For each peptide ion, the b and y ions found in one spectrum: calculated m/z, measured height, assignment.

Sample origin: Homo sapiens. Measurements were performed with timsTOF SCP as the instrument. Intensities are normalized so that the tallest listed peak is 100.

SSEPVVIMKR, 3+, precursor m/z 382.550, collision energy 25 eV
303.21 45 y2
373.24 71 y6^2
401.17 43 b4
421.77 60 y7^2
434.25 41 y3
500.24 20 b5
547.34 100 y4
646.41 43 y5
745.48 28 y6
842.53 47 y7

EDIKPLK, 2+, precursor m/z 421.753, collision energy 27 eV
245.08 26 b2
260.20 25 y2
357.25 93 y3
358.16 32 b3
485.34 100 y4
486.26 24 b4
583.31 22 b5
598.43 39 y5
696.39 23 b6
713.46 45 y6

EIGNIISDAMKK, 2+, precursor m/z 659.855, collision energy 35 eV
243.13 14 b2
275.21 5 y2
300.16 10 b3
406.25 21 y3
414.20 41 b4
477.29 9 y4
527.28 30 b5
592.31 12 y5
640.37 8 b6
679.34 100 y6
792.43 67 y7
842.43 9 b8
905.51 20 y8
913.46 8 b9
1019.56 4 y9
1076.58 20 y10
1172.60 1 b11

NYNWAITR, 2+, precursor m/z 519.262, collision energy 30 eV
276.17 37 y2
278.11 35 b2
389.25 47 y3
392.16 33 b3
460.29 85 y4
646.37 37 y5
649.27 44 b5
760.41 100 y6
923.47 4 y7

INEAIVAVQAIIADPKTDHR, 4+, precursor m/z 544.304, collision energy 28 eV
312.18 46 y2
357.18 45 b3
377.20 83 y6^2
427.20 25 y3
428.21 66 b4
434.72 52 y7^2
470.24 67 y8^2
526.78 100 y9^2
528.25 23 y4
541.30 57 b5
583.32 56 y10^2
618.84 36 y11^2
640.37 30 b6
656.35 19 y5
682.87 43 y12^2
711.40 43 b7
732.40 49 y13^2
753.40 52 y6
767.92 38 y14^2
810.47 30 b8
868.43 43 y7
874.00 49 y16^2
939.46 11 y8
1009.57 10 b10
1052.55 21 y9
1236.67 34 y11

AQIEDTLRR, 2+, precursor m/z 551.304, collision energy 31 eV
200.10 100 b2
313.19 62 b3
545.35 88 y4
557.26 79 b5
660.38 95 y5
789.42 49 y6
902.51 76 y7
927.49 57 b8

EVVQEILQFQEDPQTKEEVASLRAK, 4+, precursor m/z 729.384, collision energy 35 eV
229.12 84 b2
328.19 58 b3
456.25 46 b4
487.34 27 y4
574.37 24 y5
585.29 92 b5
645.40 100 y6
680.38 28 y12^2
698.37 72 b6
728.91 54 y13^2
744.47 36 y7
786.42 79 y14^2
811.46 44 b7
850.94 64 y15^2
873.52 62 y8
914.97 53 y16^2
939.51 12 b8
988.51 58 y17^2
1052.54 29 y18^2
1135.56 43 b19^2

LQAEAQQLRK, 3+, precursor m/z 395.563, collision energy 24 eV
336.71 67 y5^2
372.23 100 y6^2
416.30 75 y3
436.75 56 y7^2
472.27 68 y8^2
513.27 39 b5
519.79 60 b9^2
536.30 56 y9^2
544.36 60 y4
672.42 54 y5
743.45 39 y6
872.49 35 y7